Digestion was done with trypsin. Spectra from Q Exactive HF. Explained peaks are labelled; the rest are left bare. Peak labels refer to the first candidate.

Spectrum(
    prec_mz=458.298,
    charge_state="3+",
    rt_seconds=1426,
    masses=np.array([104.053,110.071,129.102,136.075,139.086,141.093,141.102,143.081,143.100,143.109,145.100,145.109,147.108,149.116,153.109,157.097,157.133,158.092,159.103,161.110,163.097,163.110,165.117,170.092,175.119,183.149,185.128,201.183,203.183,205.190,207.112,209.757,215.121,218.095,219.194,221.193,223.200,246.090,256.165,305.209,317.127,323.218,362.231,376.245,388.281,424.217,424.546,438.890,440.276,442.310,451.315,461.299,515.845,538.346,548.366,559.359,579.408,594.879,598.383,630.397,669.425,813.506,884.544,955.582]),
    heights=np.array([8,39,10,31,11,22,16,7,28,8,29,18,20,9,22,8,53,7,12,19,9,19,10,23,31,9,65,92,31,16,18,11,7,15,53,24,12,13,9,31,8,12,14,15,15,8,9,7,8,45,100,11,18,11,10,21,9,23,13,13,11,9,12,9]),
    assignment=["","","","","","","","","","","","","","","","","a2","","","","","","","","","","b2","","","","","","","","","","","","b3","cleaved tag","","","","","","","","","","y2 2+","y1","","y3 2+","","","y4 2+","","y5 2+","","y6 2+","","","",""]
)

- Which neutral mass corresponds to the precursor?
  (m/z − 1.00728) × 3 = 1371.872 Da.

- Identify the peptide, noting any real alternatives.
  1. LAASFK[iTRAQ8plex]K[iTRAQ8plex]	99%

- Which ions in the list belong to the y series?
  y1, y2, y3, y4, y5 and y6.

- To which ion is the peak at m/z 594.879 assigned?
  m/z 594.879, ion y5 2+, the last 5 residues (ASFKK), charge 2+.